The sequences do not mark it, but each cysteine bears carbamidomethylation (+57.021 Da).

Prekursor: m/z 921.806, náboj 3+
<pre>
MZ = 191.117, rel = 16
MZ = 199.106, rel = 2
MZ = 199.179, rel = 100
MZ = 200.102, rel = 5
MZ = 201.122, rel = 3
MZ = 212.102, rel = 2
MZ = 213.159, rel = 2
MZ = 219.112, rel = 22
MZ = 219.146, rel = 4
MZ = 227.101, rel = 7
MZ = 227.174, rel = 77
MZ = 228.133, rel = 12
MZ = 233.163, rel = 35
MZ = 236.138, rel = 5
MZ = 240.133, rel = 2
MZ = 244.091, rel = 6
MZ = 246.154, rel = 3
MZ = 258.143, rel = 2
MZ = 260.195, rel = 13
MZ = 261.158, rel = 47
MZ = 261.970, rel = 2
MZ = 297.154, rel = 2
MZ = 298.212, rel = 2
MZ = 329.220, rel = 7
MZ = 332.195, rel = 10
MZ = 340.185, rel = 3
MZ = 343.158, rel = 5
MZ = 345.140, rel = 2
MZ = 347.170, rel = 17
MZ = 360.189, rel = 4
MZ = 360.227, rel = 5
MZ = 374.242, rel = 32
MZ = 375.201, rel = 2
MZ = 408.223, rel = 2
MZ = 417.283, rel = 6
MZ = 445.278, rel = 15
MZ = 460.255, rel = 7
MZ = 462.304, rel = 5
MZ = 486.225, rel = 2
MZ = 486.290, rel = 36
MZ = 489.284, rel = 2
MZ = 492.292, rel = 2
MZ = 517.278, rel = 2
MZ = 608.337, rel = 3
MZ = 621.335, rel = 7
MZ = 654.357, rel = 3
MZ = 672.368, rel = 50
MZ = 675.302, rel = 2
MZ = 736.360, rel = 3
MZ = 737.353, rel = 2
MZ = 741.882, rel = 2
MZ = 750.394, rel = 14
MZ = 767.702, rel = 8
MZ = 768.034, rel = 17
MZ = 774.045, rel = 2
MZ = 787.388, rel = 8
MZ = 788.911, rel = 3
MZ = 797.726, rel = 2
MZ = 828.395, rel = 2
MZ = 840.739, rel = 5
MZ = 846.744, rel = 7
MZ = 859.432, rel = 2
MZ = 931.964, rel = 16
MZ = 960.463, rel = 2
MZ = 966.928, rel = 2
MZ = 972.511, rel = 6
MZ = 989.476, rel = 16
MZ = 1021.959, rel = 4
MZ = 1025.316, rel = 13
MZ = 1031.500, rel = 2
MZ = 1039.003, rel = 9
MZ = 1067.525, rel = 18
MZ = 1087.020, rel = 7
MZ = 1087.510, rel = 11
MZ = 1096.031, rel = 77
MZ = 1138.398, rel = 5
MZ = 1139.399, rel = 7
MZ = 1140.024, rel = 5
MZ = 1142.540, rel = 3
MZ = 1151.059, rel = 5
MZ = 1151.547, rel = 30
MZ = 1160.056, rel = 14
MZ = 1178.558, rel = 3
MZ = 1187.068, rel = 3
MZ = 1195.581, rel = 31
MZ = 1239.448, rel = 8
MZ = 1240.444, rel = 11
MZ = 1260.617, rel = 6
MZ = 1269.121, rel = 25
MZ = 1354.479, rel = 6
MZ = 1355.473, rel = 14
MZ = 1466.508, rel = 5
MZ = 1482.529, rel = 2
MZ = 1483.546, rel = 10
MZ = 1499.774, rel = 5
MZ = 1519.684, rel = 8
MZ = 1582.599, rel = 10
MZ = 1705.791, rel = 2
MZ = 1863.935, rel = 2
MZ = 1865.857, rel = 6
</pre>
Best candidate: LIFAQGGVDFTDERIEGKDWPELK
Conf.: high, 99%
Lower-ranked matches: none
Calculated mass: 2762.3915 Da | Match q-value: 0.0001 | Residues the ladder does not order: F10-D12, E13-E16, G17-K18, P21-E22, L23-K24
Annotated peaks: {"260.195": "y2", "486.290": "y4", "672.368": "y5", "787.388": "y6", "972.511": "y8", "1499.774": "y12", "750.394": "y12^2", "931.964": "y15^2", "989.476": "y16^2", "1039.003": "y17^2", "1067.525": "y18^2", "1096.031": "y19^2", "1160.056": "y20^2", "1195.581": "y21^2", "1269.121": "y22^2", "227.174": "b2", "374.242": "b3", "445.278": "b4", "654.357": "y5-H2O", "741.882": "y12-NH3^2", "1087.020": "y19-H2O^2", "1087.510": "y19-NH3^2", "1151.059": "y20-H2O^2", "1151.547": "y20-NH3^2", "1187.068": "y21-NH3^2", "199.179": "a2", "417.283": "a4", "191.117": "int. FA-CO", "199.106": "int. PE-CO", "200.102": "int. AQ", "219.112": "int. FA", "227.101": "int. PE", "233.163": "int. IF-CO", "261.158": "int. IF", "332.195": "int. IFA", "340.185": "int. PEL", "347.170": "int. FAQ", "460.255": "int. IFAQ"}

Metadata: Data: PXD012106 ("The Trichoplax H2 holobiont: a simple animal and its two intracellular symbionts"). Organism: Trichoplax sp. H2. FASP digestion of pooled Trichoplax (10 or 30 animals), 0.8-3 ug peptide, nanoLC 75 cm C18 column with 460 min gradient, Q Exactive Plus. Sample conditions: material: whole animals. Protein cleavage by trypsin. Which fragmentation method? HCD.